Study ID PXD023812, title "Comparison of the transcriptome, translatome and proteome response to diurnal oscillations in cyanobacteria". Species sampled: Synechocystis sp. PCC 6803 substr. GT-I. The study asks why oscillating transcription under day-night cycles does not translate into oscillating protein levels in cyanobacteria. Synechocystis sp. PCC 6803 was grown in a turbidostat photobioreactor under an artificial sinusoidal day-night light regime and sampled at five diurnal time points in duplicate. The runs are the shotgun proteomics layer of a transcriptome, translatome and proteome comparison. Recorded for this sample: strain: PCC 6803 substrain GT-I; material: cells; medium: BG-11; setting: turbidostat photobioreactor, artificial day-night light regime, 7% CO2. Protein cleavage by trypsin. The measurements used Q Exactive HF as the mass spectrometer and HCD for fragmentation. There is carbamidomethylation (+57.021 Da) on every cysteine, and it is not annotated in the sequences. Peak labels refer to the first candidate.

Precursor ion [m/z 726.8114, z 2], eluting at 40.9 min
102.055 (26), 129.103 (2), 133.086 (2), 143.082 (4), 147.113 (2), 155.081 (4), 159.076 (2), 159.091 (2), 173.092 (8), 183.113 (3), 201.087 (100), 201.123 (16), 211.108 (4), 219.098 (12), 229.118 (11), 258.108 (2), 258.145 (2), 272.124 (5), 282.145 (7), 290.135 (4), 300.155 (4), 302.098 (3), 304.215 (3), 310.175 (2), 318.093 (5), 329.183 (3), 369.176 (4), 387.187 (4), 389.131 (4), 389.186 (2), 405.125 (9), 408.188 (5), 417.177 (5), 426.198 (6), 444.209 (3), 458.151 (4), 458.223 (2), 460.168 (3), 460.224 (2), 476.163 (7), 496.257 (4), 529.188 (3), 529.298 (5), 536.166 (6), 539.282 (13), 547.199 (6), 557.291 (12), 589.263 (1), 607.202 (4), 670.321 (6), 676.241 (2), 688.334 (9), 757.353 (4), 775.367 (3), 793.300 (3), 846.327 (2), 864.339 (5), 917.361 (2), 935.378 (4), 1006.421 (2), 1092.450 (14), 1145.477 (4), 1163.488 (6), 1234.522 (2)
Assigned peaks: 219.098 -> y_2; 290.135 -> y_3; 229.118 -> b_2; 300.155 -> b_3; 387.187 -> b_4; 444.209 -> b_5; 557.291 -> b_6; 688.334 -> b_7; 775.367 -> b_8; 1092.450 -> b_11; 1163.488 -> b_12; 1234.522 -> b_13; 201.087 -> y_2-H2O; 272.124 -> y_3-H2O; 211.108 -> b_2-H2O; 282.145 -> b_3-H2O; 369.176 -> b_4-H2O; 426.198 -> b_5-H2O; 539.282 -> b_6-H2O; 670.321 -> b_7-H2O; 757.353 -> b_8-H2O; 1145.477 -> b_12-H2O; 102.055 -> a_1; 201.123 -> a_2; 529.298 -> a_6; 143.082 -> AA internal; 159.076 -> AS internal; 258.108 -> DAA internal; 258.145 -> VAS internal; 302.098 -> DDA internal; 318.093 -> SDD internal; 329.183 -> ASGL internal; 389.131 -> SDDA internal; 389.186 -> SGLM internal; 405.125 -> SSDD internal
Assignment: EVASGLMSSDDAAEA, 99%
Mods: none
Formula: C57H93N15O27S
Calculated monoisotopic mass: 1451.6086 Da
Precursor mass error: -0.2 ppm
Explained intensity: 76%
Bonds covered: 10 of 14
From protein: Allophycocyanin alpha chain (apcA, Q01951)
Protein positions: 135-149
Taxon: Synechocystis sp.
Precursor neutral mass: 1451.608 Da
Peptide ends: one end was not made by the enzyme